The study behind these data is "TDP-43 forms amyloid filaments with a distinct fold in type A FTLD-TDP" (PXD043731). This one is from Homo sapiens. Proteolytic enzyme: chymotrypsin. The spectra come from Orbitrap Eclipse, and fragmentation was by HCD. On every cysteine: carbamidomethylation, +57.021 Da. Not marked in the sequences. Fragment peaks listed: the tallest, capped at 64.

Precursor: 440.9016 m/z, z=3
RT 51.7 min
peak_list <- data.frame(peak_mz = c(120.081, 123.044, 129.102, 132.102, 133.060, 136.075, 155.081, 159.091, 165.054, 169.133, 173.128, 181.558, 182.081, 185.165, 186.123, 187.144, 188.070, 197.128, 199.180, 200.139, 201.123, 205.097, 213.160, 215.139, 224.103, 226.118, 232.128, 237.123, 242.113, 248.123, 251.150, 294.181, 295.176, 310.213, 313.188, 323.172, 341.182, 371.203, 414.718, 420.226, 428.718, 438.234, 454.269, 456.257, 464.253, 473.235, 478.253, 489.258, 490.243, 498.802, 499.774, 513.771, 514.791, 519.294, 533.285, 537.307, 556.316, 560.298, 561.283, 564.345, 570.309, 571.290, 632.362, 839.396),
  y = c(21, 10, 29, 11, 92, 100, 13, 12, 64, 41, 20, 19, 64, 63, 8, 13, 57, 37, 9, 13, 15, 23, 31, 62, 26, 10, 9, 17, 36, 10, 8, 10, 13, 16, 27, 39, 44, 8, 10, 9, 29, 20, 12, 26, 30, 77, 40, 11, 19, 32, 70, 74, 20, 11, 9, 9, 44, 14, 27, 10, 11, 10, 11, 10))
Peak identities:
136.075,imm Y
182.081,y1
201.123,a2
428.718,b7^2
456.257,b4
478.253,b8^2
513.771,b9^2
570.309,b10^2
571.290,b5
839.396,b7-17
Call: DLRADREVAIY
Match confidence: very high
Monoisotopic mass: 1319.6834 Da
Mass error: -0.3 ppm
Matched intensity: 22%
Bond coverage: 6 of 10
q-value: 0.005
Precursor neutral mass: 1319.683 Da
Order not shown by the fragments: D1-A4, R6-E7